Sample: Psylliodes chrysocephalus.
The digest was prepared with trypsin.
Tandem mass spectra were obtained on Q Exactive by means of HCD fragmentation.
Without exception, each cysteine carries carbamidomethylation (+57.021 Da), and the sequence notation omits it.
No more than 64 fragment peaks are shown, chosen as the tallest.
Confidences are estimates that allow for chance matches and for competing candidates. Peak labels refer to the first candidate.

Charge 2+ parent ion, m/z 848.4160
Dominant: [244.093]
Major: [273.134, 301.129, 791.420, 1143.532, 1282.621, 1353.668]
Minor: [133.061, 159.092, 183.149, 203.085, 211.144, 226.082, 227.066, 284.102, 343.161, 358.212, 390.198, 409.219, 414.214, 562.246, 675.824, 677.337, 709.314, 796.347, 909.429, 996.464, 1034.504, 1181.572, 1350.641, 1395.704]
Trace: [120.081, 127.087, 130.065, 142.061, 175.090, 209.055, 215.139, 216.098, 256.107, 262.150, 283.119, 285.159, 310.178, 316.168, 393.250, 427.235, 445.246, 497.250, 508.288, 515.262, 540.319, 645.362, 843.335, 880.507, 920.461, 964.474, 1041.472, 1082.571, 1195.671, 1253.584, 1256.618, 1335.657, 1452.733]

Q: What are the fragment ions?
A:
m/z 390.198: y4
m/z 562.246: y6
m/z 709.314: y7
m/z 796.347: y8
m/z 909.429: y9
m/z 996.464: y10
m/z 1143.532: y11
m/z 1256.618: y12
m/z 1353.668: y13
m/z 677.337: y13++
m/z 1452.733: y14
m/z 244.093: b2
m/z 343.161: b3
m/z 1335.657: y13-H2O
m/z 226.082: b2-H2O
m/z 227.066: b2-NH3
m/z 216.098: a2
m/z 183.149: int PI-CO
m/z 211.144: int PI
m/z 358.212: int PIF
m/z 445.246: int PIFS
m/z 645.362: int PIFSLS
m/z 120.081: immonium F

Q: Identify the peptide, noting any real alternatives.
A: DQVPIFSLSFGDGADK
P(correct): 99%

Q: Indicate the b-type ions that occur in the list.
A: b2 and b3.